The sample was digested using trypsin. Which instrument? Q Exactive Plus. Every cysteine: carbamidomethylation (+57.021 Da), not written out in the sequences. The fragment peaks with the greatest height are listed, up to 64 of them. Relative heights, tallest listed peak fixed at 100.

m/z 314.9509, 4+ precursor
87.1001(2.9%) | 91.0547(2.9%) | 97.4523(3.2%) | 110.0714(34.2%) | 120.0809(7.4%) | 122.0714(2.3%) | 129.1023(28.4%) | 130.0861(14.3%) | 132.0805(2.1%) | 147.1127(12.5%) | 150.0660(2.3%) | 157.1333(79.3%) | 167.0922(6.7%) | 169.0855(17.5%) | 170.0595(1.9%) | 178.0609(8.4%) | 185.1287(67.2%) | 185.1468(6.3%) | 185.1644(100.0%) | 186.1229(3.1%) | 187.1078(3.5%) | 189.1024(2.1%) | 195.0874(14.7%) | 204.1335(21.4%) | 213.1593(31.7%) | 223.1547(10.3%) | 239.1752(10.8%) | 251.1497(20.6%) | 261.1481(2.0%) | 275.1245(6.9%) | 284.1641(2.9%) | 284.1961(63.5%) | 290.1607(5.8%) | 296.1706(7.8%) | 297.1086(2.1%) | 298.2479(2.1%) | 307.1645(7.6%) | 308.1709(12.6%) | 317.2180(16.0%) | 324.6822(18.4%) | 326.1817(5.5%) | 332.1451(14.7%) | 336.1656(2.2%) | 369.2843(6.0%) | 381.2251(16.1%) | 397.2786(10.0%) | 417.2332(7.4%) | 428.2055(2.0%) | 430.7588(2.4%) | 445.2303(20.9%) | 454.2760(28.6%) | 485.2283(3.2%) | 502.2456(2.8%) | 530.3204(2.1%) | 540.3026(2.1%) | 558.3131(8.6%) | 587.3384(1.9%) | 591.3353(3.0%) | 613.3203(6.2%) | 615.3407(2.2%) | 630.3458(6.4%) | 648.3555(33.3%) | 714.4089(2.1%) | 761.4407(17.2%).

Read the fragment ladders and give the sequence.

The precursor m/z of 314.9509 at charge 4+ translates to a neutral mass of 1255.774 Da.

y series read C-terminus first; origin at water plus a proton (19.018):
y1 147.1127: +128.0949 = K
y2 204.1335: +57.0208 = G
y3 317.2180: +113.0845 = L/I
y4 454.2760: +137.0580 = H
y5 591.3353: +137.0593 = H
y6 648.3555: +57.0202 = G
y7 761.4407: +113.0852 = L/I
MH+ minus the last y ion: 495.34 = a gap (residues unknown)

b ladder (N-terminus first), start = proton (1.007):
b2 185.1287: +184.1214 = a gap that may be A + L/I (this step gives no order)
b3 284.1961: +99.0674 = V
b4 397.2786: +113.0825 = L/I

Across the two ladders, b 397.2786 to the complement of y 761.4407: 99.07 = V

Result: [184.1214 Da]VLVLGHHLGK, incomplete where a mass is shown. Each L may be isoleucine.

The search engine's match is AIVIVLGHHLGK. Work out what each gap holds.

184.1214 Da is AI, whose residues add up to 184.121.
The whole peptide comes to 1255.776 Da, against 1255.774 measured.

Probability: 0.99
Ions assigned: y1 at 147.11, y2 at 204.13, y3 at 317.22, y4 at 454.28, y5 at 591.34, y5^2 at 296.17, y6 at 648.36, y6^2 at 324.68, y7 at 761.44, y7^2 at 381.23, y8^2 at 430.76, b2 at 185.13, b3 at 284.20, b4 at 397.28, y1-H2O at 129.10, y1-NH3 at 130.09, y2-H2O at 186.12, y2-NH3 at 187.11, a2 at 157.13, a4 at 369.28, GH-CO internal at 167.09, IV-CO internal at 185.16, GH internal at 195.09, IV internal at 213.16, HL-CO internal at 223.15, HL internal at 251.15, HH internal at 275.12, LGH internal at 308.17, GHH internal at 332.15, LGHH internal at 445.23, H immonium at 110.07